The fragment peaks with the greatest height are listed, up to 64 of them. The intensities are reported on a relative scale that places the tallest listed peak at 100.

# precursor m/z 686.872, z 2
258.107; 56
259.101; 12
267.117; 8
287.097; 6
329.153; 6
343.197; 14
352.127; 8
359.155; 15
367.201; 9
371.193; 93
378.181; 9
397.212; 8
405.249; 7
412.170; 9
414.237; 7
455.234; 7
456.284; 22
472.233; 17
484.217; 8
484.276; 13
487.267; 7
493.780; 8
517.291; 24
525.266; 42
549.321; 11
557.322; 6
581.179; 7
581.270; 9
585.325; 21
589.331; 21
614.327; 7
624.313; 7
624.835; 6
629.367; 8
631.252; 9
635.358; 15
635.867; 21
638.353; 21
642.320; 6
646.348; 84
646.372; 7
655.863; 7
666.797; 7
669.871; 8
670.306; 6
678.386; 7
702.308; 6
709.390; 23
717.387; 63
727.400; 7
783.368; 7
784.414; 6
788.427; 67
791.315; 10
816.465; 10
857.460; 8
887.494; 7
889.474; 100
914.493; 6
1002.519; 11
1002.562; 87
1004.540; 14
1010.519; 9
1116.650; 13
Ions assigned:
y6 589.331
y7 +G 646.348
y8 +A 717.387
y9 +A 788.427
y10 +T 889.474
y11 +L 1002.562
y14++ +AAI 629.367
b3 +DAA 258.107
b4 +I 371.193
b5 +L 484.276
b6 +T 585.325
b8 +AA 727.400
b9 +G 784.414
y12-H2O++ 549.321
b7-H2O 638.353
b8-H2O 709.390
a4 343.197
a5 456.284
Possible sequences:
1) DAAILTAAGANSGLK 0.99
Molecular formula: C58H101N17O21
Calculated monoisotopic mass: 1371.7358 Da
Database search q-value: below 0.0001
Precursor neutral mass: 1371.729 Da

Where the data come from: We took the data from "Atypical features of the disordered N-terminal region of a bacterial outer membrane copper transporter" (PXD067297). The sample under study is from Caulobacter vibrioides NA1000. Sample conditions: strain: NA1000; medium: PYE. Cleavage enzyme: trypsin. The instrument was timsTOF Pro.